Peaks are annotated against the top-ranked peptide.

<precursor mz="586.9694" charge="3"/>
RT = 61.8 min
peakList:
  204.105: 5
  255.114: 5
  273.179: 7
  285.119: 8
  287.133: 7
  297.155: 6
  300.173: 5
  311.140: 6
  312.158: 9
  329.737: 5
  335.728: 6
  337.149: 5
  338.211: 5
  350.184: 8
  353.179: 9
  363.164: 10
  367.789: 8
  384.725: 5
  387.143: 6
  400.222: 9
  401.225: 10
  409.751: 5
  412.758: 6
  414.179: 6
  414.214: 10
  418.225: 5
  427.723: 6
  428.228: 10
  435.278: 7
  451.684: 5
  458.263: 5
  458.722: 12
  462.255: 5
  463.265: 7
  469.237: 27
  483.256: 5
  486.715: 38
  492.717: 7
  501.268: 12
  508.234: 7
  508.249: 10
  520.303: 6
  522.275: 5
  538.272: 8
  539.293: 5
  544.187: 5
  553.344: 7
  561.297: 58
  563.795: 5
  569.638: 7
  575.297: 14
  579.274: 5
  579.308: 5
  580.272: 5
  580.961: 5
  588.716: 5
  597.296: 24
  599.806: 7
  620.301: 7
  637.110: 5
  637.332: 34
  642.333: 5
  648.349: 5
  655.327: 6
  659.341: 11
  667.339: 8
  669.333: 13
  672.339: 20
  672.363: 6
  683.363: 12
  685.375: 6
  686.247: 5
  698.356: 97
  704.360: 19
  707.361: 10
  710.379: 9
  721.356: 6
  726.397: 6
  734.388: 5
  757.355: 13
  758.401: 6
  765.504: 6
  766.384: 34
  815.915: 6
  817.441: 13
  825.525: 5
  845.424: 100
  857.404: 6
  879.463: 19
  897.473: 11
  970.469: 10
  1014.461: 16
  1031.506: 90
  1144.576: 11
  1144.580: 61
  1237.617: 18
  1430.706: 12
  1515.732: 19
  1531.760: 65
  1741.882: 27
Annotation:
561.30 → y5
698.36 → y6 +H
845.42 → y7 +F
1031.51 → y8 +W
1144.58 → y9 +L
672.34 → y11²⁺ +AQ
1430.71 → y12 +S
1531.76 → y13 +T
766.38 → y13²⁺
815.92 → y14²⁺ +V
599.81 → b10²⁺
414.21 → y7-H2O²⁺
1014.46 → y8-NH3
563.80 → y9-H2O²⁺
312.16 → b3-NH3
469.24 → b5-H2O
597.30 → b6-H2O
710.38 → b7-H2O
580.96 → p-H2O³⁺
287.13 → int(SAQ)
428.23 → int(QLW)
575.30 → int(QLWF)
What it could be:
* QVTSAQLWFHTGLDR: confident
Calculated mass: 1757.8849 Da; Cleavages seen: 9 of 14; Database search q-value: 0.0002; Protein match: Inhibin alpha chain (INHA, P07994); Measured neutral mass: 1757.886 Da; Residues the ladder does not order: A5-Q6, T11-R15

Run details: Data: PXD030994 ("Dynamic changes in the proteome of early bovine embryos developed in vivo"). Sample from Bos taurus. Digestion protease: trypsin. For these measurements the instrument was timsTOF Pro.